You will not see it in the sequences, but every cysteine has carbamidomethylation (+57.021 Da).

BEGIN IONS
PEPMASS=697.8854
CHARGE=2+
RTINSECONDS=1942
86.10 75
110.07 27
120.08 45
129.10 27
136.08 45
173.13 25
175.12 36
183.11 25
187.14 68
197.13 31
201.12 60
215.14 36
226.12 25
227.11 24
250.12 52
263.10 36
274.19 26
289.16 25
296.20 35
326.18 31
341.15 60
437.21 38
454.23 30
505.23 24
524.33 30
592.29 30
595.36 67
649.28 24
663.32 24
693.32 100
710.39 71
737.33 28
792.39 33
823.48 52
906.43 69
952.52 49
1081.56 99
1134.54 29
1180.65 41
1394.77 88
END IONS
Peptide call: LTVEEIDAHLVR
Estimated probability: 99%
Mods: none | Chemical formula: C61H103N17O20 | Intensity explained: 54% | Bond coverage: 9 of 11 | Protein match: Proteasome subunit alpha type-6 (PSMA6_2, A0A922IR69) | Position in protein: 219-230 | Protein's organism: Schistosoma haematobium | Residues whose order the peaks leave open: L1-T2, H9-L10
Fragment matches:
- 1081.56: y9
- 1394.77: parent
- 86.10: imm. L/I
- 710.39: y6
- 187.14: a2
- 595.36: y5
- 201.12: internal TV
- 823.48: y7
- 952.52: y8
- 437.21: internal IDAH
- 175.12: y1
- 215.14: b2
- 296.20: b3-H2O
- 197.13: b2-H2O
- 524.33: y4
- 110.07: imm. H
- 274.19: y2
- 173.13: internal TV-CO
- 183.11: internal TV-H2O

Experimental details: This sample is of Schistosoma haematobium origin. First in-depth proteomic characterisation of Schistosoma haematobium extracts that interact with the host: adult excretory/secretory products, adult tegument, egg excretory/secretory products and soluble egg antigens. Adult ES, tegument and egg ES were fractionated by OFFGEL electrophoresis into 24 fractions per replicate, while soluble egg antigen samples were digested in solution; numbers of replicates differ between extracts. Conditions of this sample: run type: fraction series; strain: Egyptian strain; extract: OFFGEL fraction, trypsin digest; fraction: 6. Protease used: trypsin. The mass spectrometer used for acquisition was TripleTOF 5600.